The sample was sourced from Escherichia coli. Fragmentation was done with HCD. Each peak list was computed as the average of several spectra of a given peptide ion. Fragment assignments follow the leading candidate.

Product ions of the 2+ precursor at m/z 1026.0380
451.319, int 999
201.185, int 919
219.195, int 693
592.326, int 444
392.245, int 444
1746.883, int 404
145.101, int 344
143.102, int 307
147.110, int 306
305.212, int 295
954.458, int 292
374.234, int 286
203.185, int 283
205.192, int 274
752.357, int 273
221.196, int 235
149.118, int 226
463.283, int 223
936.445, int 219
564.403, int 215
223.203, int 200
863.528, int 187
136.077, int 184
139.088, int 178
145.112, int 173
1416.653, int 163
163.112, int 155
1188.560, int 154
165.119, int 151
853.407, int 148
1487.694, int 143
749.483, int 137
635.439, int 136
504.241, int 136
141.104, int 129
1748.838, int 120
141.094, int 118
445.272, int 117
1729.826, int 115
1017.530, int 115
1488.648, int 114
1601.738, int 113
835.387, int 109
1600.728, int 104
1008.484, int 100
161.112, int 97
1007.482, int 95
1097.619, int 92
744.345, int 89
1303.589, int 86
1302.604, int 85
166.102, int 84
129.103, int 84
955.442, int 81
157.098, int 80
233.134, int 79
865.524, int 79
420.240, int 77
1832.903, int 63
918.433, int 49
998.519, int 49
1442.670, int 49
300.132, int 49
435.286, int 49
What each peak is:
- immonium Y, 136.077
- int NNA, 300.132
- cleaved tag, 305.212
- b1, 392.245
- a2, 435.286
- b2-H2O, 445.272
- y1, 451.319
- b2, 463.283
- y2, 564.403
- b3, 592.326
- y3, 635.439
- y4, 749.483
- b4, 752.357
- b5-H2O, 835.387
- b5, 853.407
- y5, 863.528
- b6-H2O, 936.445
- b6, 954.458
- b7-H2O, 1007.482
- b7-H2O iso1, 1008.484
- prec-NH3++, 1017.530
- y7, 1097.619
- b8, 1188.560
- b9, 1302.604
- b9 iso1, 1303.589
- b10, 1416.653
- b11, 1487.694
Peptide: (+304.21)-SAEC(+57.02)TTAYNNALK(+304.21), high, 99%
Chemical formula: C73[13C]14H143N23[15N]2O29S
Calculated mass: 2050.0615 Da
Intensity explained: 44%
From protein: UPF0441 protein YgiB (ygiB, P0ADT2)
Location: 61-73
Residues whose order the peaks leave open: A7-Y8